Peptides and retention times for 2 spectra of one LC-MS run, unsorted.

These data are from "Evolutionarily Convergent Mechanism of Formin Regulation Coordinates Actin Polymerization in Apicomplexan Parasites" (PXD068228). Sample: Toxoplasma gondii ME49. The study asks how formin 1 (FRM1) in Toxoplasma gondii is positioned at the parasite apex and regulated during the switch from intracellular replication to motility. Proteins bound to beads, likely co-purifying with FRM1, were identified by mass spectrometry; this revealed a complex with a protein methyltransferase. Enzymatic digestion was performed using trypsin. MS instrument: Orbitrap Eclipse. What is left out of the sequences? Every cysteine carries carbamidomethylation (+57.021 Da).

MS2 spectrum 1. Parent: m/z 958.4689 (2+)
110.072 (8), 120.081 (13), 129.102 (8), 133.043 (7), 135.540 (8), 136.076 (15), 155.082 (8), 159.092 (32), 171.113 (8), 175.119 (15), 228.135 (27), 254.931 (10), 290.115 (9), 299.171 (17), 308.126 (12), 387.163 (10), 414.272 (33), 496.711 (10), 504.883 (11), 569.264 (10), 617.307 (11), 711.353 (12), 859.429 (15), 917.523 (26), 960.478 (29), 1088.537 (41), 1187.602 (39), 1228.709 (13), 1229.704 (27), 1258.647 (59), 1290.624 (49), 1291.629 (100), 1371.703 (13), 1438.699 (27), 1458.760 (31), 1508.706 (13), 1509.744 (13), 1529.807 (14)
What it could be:
#1 EAWASLAVQTLEAQNER: good
Labelled peaks:
159.092: Imm-W
175.119: y(1)
299.171: int AVQ
387.163: b(3)
617.307: y(5)
711.353: b(7)-H2O
859.429: y(7)
960.478: y(8)
1088.537: y(9)
1187.602: y(10)
1258.647: y(11)
1458.760: y(13)
1529.807: y(14)
tR = 90.0 min

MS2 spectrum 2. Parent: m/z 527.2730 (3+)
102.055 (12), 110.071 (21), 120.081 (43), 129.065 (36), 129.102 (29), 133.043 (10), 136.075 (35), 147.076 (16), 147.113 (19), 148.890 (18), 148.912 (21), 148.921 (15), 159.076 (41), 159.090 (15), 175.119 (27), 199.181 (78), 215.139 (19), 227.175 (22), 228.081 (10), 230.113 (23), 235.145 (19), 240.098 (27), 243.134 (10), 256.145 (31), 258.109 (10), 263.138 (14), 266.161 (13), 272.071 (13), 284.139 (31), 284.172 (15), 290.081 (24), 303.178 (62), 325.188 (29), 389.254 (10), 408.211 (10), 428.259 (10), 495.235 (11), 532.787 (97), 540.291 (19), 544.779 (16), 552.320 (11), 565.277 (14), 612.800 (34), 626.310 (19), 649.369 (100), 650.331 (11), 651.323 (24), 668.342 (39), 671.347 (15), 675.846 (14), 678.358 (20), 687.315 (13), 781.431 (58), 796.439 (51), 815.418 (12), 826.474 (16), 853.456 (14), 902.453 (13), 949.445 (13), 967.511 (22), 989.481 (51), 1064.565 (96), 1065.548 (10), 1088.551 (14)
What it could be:
#1 TGAVYVSSHLFDQR: good
Labelled peaks:
110.071: Imm-H
120.081: Imm-F
136.075: Imm-Y
159.076: b(2)
175.119: y(1)
230.113: b(3)
303.178: y(2)
408.211: y(6)++
544.779: y(9)++
565.277: y(4)
626.310: y(10)++
675.846: y(11)++
678.358: b(7)
815.418: y(6)
989.481: y(8)
1088.551: y(9)
tR = 56.9 min